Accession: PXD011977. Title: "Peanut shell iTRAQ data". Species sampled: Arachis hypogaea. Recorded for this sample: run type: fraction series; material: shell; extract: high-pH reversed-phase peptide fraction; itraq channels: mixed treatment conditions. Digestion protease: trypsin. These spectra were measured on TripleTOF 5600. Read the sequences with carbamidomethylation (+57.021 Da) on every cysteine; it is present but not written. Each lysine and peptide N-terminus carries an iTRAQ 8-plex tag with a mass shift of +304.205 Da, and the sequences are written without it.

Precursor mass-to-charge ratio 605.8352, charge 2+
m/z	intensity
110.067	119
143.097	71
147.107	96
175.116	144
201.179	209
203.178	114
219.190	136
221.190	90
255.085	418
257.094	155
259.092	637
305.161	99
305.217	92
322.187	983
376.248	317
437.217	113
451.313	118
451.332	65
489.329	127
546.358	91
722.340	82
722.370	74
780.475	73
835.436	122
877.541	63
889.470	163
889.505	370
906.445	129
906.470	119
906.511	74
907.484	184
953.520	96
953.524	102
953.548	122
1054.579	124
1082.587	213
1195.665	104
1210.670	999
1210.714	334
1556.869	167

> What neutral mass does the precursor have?
The value is 1209.656 Da, the product of (m/z − 1.00728) and 2.

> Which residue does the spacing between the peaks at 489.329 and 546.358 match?
Delta = 57.029; match: glycine (G) (residue mass 57.021).

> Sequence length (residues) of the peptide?
8 amino acid residues.

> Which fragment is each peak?
y1 = 175.116, y2-NH3 = 305.161, y2 = 322.187, b1 = 376.248, y3 = 437.217, b2 = 489.329, b3 = 546.358, y6 = 722.340, y7 = 835.436, b6 = 889.505, parent = 1210.670

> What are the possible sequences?
  ALGIDDFR [0.99]

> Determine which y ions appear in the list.
y1, y2, y3, y6 and y7.

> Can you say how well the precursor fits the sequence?
The computed m/z is 605.8403; the error is therefore -8.4 ppm.